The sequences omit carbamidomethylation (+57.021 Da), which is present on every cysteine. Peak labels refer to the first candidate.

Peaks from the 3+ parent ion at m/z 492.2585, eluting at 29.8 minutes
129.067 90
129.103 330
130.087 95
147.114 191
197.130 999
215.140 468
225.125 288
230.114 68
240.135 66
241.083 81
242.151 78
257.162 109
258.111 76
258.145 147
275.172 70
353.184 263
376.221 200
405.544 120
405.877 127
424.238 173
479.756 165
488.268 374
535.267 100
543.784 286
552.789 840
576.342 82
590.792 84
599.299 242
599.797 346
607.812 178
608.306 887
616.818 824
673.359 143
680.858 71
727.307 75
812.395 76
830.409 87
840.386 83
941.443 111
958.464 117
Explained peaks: y1 +K at 147.114 | y2 +Q at 275.172 | y3 +T at 376.221 | y5 +SL at 576.342 | y7^2+ +RD at 424.238 | y8^2+ +Q at 488.268 | y9^2+ +E at 552.789 | y10^2+ +Q at 616.818 | y11^2+ +L at 673.359 | y1-18 at 129.103 | y1-17 at 130.087 | y2-18 at 257.162 | y2-17 at 258.145 | y8-17^2+ at 479.756 | y9-18^2+ at 543.784 | y10-18^2+ at 607.812 | y10-17^2+ at 608.306 | b2-18 at 225.125 | b3-18 at 353.184 | a2 at 215.140 | internal TQ at 230.114 | internal LQ at 242.151 | internal QE at 258.111
Possible peptides:
#1 ELQEQRDSLTQK, probability 0.99
Modifications: none | Chemical formula: C60H103N19O24 | Share of listed intensity explained: 69% | Bond coverage: 9 of 11 | From protein: Homer protein homolog 1 (HOMER1, Q86YM7) | Organism: Homo sapiens | Residues whose order the peaks leave open: R6-D7, S8-L9

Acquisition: The sample was taken from Homo sapiens. Peptides were produced with trypsin as the protease. Note that fragmentation was by HCD.